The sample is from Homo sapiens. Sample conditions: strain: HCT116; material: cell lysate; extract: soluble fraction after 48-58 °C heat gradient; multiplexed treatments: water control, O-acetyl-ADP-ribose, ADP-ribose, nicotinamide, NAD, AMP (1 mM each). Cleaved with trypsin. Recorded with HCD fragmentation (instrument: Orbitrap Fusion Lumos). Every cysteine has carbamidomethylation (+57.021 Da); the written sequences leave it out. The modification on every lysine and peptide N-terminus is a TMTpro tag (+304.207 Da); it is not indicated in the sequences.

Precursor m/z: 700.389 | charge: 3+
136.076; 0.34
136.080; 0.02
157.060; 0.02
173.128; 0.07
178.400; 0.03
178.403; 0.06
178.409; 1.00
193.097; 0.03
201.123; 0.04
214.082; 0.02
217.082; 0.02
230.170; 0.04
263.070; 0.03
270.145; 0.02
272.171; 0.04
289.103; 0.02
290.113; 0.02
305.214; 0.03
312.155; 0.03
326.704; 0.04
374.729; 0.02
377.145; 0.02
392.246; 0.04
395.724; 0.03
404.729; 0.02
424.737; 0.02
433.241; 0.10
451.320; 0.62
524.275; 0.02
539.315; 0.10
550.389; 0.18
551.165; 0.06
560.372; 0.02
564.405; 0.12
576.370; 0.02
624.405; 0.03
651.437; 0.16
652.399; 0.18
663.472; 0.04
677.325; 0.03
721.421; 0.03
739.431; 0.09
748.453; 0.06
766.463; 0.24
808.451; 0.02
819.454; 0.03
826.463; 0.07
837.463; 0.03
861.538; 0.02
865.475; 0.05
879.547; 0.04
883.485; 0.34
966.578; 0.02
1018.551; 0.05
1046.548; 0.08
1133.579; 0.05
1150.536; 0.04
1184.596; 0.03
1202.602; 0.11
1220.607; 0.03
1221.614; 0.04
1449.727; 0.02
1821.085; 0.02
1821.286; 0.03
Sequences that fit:
1. SFLSSGYSSIDTVK - 99%
Mods: only the fixed ones
Molecular formula: C82[13C]14H153N17[15N]4O30
Calculated mass: 2098.1443 Da
Bonds covered: 13 of 13
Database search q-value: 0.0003
Source protein: Ankyrin repeat and SAM domain-containing protein 1A (ANKS1A, Q92625)
Position in protein: 790-803
Termini: one end was not made by the enzyme
Order not shown by the fragments: none
Interpreted peaks: 136.076 -> imm(Y), 173.128 -> LS-CO internal, 201.123 -> LS internal, 217.082 -> DT internal, 305.214 -> whole tag, 374.729 -> y4-H2O^2, 392.246 -> b1, 451.320 -> y1, 539.315 -> b2, 550.389 -> y2, 624.405 -> a3, 651.437 -> y3, 652.399 -> b3, 721.421 -> b4-H2O, 739.431 -> b4, 748.453 -> y4-H2O, 766.463 -> y4, 808.451 -> b5-H2O, 826.463 -> b5, 861.538 -> y5-H2O, 865.475 -> b6-H2O, 879.547 -> y5, 883.485 -> b6, 966.578 -> y6, 1018.551 -> a7, 1046.548 -> b7, 1133.579 -> b8, 1202.602 -> b9-H2O, 1220.607 -> b9, 1221.614 -> b9+i